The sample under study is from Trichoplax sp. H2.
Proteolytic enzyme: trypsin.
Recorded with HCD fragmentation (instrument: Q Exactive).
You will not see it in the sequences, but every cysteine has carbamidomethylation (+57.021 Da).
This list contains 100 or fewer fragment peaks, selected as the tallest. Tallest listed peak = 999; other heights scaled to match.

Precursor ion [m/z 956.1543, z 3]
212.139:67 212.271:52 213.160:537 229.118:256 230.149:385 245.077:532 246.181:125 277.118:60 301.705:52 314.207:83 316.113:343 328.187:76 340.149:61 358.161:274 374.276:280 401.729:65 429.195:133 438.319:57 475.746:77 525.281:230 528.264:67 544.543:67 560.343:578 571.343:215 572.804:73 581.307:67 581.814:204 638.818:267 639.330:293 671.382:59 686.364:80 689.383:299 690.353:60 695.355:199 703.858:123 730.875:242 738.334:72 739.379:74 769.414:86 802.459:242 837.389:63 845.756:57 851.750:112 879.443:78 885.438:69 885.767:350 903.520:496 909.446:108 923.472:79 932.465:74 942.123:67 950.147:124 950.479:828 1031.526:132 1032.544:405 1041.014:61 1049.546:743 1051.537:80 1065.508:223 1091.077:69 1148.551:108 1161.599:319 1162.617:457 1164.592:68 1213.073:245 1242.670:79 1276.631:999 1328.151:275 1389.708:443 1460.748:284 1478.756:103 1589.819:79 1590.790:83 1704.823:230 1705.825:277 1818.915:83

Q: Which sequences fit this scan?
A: VLTKEDTYVIDEAIDEETLEGEKVK [confident]

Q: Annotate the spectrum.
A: y11 (1276.631), b8 (950.479), b9 (1049.546), y5 (560.343), b2 (213.160), int. ED (245.077), y8 (903.520), b10 (1162.617), y12 (1389.708), y9 (1032.544), int. TK (230.149), int. DEA (316.113), y10 (1161.599), y6 (689.383), b11(2+) (639.330), y13 (1460.748), y3 (374.276), b15 (1705.825), int. IDE (358.161), y11(2+) (638.818), int. ID (229.118), y21(2+) (1213.073), y13(2+) (730.875), y7 (802.459), b9(2+) (525.281), y15 (1704.823), b5 (571.343), b10(2+) (581.814), y12(2+) (695.355), int. IDEA (429.195), b9-18 (1031.526), y2 (246.181), p-18(3+) (950.147), b12(2+) (703.858), y22(3+) (851.750), y20(2+) (1148.551), y16(2+) (909.446), b7-18 (769.414), b3 (314.207), b6 (686.364), y14 (1589.819), b8(2+) (475.746), int. VID (328.187), b13(2+) (739.379), b8-18 (932.465), y23(3+) (885.438), int. TK-18 (212.139), y10(2+) (581.307), int. IDE-18 (340.149), y6-18 (671.382)